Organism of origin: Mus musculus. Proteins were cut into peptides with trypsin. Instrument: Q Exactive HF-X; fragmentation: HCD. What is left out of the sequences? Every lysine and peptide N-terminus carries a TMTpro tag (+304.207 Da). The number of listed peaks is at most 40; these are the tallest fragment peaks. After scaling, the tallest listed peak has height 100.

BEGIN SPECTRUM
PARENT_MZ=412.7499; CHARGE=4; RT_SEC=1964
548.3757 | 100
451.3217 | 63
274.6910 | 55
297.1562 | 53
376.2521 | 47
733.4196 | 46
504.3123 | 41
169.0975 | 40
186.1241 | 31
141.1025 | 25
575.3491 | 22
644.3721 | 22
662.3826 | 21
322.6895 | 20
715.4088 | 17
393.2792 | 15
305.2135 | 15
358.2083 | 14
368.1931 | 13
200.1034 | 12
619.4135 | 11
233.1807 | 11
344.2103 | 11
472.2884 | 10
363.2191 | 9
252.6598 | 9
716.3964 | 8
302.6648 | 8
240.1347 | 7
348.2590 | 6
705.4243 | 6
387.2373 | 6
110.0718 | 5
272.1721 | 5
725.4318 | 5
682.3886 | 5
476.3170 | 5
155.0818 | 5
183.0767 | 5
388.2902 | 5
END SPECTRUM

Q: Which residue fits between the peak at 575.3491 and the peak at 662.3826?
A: Measured gap 87.0335 versus residue mass 87.0320: a match to serine (S).

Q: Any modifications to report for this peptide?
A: No modifications to list.

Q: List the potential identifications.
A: {"AQASAPAQAPK": "99%"}

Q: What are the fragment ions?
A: y1 +K (451.3217), y2 +P (548.3757), y2 2+ (274.6910), y3 +A (619.4135), b1 +A (376.2521), b2 +Q (504.3123), b3 +A (575.3491), b4 +S (662.3826), b5 +A (733.4196), b4-H2O (644.3721), b5-H2O (715.4088), b5-NH3 (716.3964), a1 (348.2590), a2 (476.3170), a5 (705.4243), AP-CO internal (141.1025), AP internal (169.0975), QA internal (200.1034), APA internal (240.1347), PAQ internal (297.1562), APAQ internal (368.1931), intact tag (305.2135)

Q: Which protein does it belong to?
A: Large ribosomal subunit protein eL29 (Rpl29, P47915), residues 135 to 145.